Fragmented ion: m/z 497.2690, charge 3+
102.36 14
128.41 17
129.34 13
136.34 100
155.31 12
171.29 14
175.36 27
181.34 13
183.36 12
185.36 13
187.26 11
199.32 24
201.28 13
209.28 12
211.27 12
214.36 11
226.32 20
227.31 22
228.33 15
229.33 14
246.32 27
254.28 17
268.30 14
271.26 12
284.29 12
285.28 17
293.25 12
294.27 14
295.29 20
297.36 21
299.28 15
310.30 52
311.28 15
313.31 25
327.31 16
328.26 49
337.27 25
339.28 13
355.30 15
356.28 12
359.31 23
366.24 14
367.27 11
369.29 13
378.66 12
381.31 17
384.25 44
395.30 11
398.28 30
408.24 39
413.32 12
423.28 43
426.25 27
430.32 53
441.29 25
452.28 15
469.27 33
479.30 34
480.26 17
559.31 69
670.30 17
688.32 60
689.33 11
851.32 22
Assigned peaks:
175.36 y1
246.32 y2
359.31 y3
430.32 y4
559.31 y5
688.32 y6
851.32 y7
426.25 y7++
227.31 b2
328.26 b3
441.29 b4
209.28 b2-H2O
310.30 b3-H2O
423.28 b4-H2O
413.32 y4-NH3 or a4
136.34 immonium Y
689.33 y6 isotope
Top candidate: (ac)-LATLPTYEEAIAR [fairly high, 85%]
Calculated monoisotopic mass: 1488.7824 Da
Mass error: +1.9 ppm
Bonds covered: 10 of 12
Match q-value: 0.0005
Neutral mass: 1488.785 Da
Residues the ladder does not order: L1-A2, P5-T6

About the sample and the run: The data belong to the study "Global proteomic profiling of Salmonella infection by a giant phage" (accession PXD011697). The biological material was derived from Salmonella phage SPN3US. Sample details: material: cells; medium: M9CA medium with glucose. The peptides result from digestion with trypsin. The peptides were measured on Orbitrap Fusion Lumos. Fragments were measured at unit resolution, so match them within 0.5 m/z.